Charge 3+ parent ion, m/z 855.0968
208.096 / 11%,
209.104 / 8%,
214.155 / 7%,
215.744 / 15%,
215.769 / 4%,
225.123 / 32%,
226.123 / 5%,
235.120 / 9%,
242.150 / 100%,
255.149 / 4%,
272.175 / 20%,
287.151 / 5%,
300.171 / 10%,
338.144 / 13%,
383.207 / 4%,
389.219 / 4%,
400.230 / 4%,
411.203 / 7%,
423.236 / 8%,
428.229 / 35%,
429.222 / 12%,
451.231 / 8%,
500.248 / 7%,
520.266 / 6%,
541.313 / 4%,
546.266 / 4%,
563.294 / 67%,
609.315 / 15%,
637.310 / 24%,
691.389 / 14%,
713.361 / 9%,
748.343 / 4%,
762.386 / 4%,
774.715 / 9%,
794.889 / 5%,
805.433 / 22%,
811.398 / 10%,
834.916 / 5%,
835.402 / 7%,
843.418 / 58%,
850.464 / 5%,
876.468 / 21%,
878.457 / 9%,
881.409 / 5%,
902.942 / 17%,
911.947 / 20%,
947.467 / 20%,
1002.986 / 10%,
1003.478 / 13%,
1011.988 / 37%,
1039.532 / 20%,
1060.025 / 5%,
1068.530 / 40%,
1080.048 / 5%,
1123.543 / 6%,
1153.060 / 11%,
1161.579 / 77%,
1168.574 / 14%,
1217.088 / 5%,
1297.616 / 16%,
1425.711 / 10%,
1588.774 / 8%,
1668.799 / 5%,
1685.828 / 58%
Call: LQWIEAHPYKEEYANKPQRY
Match confidence: 99%
Not ruled out: -
Chemical formula: C119H171N31O33 | Calculated mass: 2562.2656 Da | Precursor error: +1.2 ppm | Share of listed intensity explained: 85% | Cleavages seen: 15 of 19 | Neutral mass: 2562.269 Da
Annotation: 209.104 = int. AH; 214.155 = a2+; 225.123 = b2-NH3+; 235.120 = int. HP; 242.150 = b2+; 272.175 = int. WI-CO; 300.171 = int. WI; 338.144 = int. EAH; 389.219 = int. PYK; 400.230 = a3+; 411.203 = b3-NH3+; 428.229 = b3+; 451.231 = int. IEAH; 500.248 = int. WIEA; 520.266 = y8++; 541.313 = b4+; 546.266 = y4-NH3+; 563.294 = y4+; 691.389 = y5+; 713.361 = y11++; 774.715 = y18+++; 794.889 = y12++; 805.433 = y6+; 835.402 = b13-H2O++; 843.418 = y13++; 876.468 = y7+; 878.457 = b7+; 902.942 = y14-H2O++; 911.947 = y14++; 947.467 = y15++; 1002.986 = y16-H2O++; 1003.478 = y16-NH3++; 1011.988 = y16++; 1039.532 = y8+; 1060.025 = y17-NH3++; 1068.530 = y17++; 1153.060 = y18-NH3++; 1161.579 = y18++; 1168.574 = y9+; 1217.088 = y19-NH3++; 1297.616 = y10+; 1425.711 = y11+; 1588.774 = y12+; 1668.799 = y13-NH3+; 1685.828 = y13+

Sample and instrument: Taxon: Hermetia illucens. Recorded for this sample: material: whole larvae; time: fifth-instar larvae, 24 h after challenge; treatment: untreated control; extract: 8 M urea lysate, ultrafiltration filtrate (peptides). Proteolytic digestion was not part of the sample preparation. Fragment spectra were generated by HCD and measured on Q Exactive HF-X.